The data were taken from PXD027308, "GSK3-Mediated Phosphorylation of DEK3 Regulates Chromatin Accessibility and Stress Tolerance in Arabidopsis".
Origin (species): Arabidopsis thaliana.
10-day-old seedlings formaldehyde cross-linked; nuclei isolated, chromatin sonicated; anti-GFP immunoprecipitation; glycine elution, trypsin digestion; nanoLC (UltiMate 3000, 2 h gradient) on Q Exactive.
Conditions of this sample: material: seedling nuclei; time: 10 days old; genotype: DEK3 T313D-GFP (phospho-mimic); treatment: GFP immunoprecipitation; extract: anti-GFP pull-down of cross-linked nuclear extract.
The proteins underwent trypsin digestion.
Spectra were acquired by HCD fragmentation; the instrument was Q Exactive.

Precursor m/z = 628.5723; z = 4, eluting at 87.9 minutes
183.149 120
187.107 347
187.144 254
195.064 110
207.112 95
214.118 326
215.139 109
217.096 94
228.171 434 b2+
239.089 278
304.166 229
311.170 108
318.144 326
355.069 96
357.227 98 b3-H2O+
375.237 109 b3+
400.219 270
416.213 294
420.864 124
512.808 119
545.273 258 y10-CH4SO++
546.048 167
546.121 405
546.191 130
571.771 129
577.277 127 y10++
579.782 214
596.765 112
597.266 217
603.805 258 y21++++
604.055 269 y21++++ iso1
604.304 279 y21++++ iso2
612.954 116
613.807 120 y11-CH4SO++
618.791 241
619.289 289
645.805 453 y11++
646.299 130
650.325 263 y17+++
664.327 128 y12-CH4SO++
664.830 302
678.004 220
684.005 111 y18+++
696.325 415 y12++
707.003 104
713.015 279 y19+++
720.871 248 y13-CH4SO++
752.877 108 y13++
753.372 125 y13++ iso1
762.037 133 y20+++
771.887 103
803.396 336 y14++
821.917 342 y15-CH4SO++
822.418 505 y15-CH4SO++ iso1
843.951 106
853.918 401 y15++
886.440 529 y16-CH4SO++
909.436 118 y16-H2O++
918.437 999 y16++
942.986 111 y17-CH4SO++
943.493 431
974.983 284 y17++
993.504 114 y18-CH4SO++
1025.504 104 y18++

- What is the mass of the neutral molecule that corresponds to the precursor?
  Result 2510.260 Da; calc: (m/z − 1.00728) × 4.

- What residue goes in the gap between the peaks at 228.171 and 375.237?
  The spacing of 147.066 matches phenylalanine (F), whose residue mass is 147.068.

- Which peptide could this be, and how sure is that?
  VKFSTIETTLTHSSPM(ox)SYGRPR (0.99)